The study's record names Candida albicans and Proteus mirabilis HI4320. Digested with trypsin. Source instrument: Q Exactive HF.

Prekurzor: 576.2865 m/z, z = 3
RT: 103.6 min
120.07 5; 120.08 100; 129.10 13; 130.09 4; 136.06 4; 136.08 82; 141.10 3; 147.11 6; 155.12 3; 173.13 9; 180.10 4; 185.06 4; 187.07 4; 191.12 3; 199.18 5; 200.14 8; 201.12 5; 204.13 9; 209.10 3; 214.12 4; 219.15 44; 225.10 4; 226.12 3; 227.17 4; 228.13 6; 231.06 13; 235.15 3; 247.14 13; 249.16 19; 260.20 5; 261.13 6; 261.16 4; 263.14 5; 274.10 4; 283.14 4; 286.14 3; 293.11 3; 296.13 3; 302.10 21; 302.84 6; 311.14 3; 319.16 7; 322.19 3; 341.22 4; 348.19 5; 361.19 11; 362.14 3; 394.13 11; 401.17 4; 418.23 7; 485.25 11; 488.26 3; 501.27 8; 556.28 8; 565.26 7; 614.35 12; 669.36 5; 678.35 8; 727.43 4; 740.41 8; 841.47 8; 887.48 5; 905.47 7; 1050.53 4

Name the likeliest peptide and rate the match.
* LYDDAVYFAIAHSNK - almost certain, 99%

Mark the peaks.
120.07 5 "none"; 120.08 100 "imm. F"; 129.10 13 "y(1)-H2O"; 130.09 4 "y(1)-NH3"; 136.06 4 "none"; 136.08 82 "imm. Y"; 141.10 3 "none"; 147.11 6 "y(1)"; 155.12 3 "none"; 173.13 9 "none"; 180.10 4 "none"; 185.06 4 "none"; 187.07 4 "int DA"; 191.12 3 "none"; 199.18 5 "none"; 200.14 8 "none"; 201.12 5 "none"; 204.13 9 "none"; 209.10 3 "int AH"; 214.12 4 "none"; 219.15 44 "none"; 225.10 4 "int HS"; 226.12 3 "none"; 227.17 4 "none"; 228.13 6 "none"; 231.06 13 "int DD"; 235.15 3 "int VY-CO"; 247.14 13 "none"; 249.16 19 "a(2)"; 260.20 5 "none"; 261.13 6 "none"; 261.16 4 "y(2)"; 263.14 5 "int VY"; 274.10 4 "none"; 283.14 4 "int YF-CO"; 286.14 3 "none"; 293.11 3 "none"; 296.13 3 "int AHS"; 302.10 21 "int DDA"; 302.84 6 "none"; 311.14 3 "int YF"; 319.16 7 "none"; 322.19 3 "int IAH"; 341.22 4 "none"; 348.19 5 "y(3)"; 361.19 11 "none"; 362.14 3 "none"; 394.13 11 "int YDD"; 401.17 4 "int DDAV"; 418.23 7 "none"; 485.25 11 "y(4)"; 488.26 3 "none"; 501.27 8 "none"; 556.28 8 "y(5)"; 565.26 7 "none"; 614.35 12 "none"; 669.36 5 "y(6)"; 678.35 8 "none"; 727.43 4 "none"; 740.41 8 "y(7)"; 841.47 8 "none"; 887.48 5 "y(8)"; 905.47 7 "none"; 1050.53 4 "y(9)"

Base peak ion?
mz=120.08; ion=imm. F; description=the immonium ion of phenylalanine

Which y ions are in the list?
y1, y2, y3, y4, y5, y6, y7, y8 and y9.